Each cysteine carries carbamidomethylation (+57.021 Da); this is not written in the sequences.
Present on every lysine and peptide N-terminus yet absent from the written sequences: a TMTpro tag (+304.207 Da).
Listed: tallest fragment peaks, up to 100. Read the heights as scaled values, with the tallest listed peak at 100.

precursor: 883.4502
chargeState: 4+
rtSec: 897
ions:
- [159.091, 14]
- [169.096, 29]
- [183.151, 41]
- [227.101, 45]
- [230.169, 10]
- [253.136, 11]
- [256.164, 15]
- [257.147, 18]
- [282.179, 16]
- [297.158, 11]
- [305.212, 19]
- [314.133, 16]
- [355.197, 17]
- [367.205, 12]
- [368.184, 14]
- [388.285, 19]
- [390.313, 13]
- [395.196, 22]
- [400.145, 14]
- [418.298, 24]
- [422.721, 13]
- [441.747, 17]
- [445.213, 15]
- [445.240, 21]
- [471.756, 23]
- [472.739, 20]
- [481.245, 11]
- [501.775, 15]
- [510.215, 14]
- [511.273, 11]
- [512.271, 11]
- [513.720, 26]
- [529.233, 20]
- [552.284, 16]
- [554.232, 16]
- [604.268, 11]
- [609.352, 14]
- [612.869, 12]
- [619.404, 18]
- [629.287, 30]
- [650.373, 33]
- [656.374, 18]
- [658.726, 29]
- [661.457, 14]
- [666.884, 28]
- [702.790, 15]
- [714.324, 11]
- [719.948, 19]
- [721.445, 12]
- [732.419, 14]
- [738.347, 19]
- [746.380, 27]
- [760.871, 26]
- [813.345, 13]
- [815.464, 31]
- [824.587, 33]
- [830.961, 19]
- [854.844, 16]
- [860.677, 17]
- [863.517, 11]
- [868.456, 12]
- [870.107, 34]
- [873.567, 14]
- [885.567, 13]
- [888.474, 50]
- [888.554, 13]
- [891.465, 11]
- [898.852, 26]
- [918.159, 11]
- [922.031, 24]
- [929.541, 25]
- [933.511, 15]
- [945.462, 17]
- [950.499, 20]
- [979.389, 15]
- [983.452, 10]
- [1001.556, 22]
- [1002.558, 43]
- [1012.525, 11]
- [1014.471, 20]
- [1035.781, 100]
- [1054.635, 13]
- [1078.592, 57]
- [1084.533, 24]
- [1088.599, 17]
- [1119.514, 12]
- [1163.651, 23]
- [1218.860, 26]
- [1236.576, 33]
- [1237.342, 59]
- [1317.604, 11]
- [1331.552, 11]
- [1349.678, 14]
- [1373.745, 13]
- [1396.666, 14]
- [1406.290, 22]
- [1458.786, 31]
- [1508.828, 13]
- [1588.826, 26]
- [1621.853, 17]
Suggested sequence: IPEDEIWQSEPESVDVPAQPITTTFLER
Confidence in the match: 60%
Annotated peaks: 159.091: W immonium; 305.212: whole tag; 418.298: b1; 888.474: b5; 1001.556: b6; 1373.745: y12

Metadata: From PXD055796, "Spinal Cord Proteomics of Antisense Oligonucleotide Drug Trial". Organism of origin: Homo sapiens. Proteolytic enzyme: trypsin. The spectra come from Orbitrap Astral, and fragmentation was by HCD.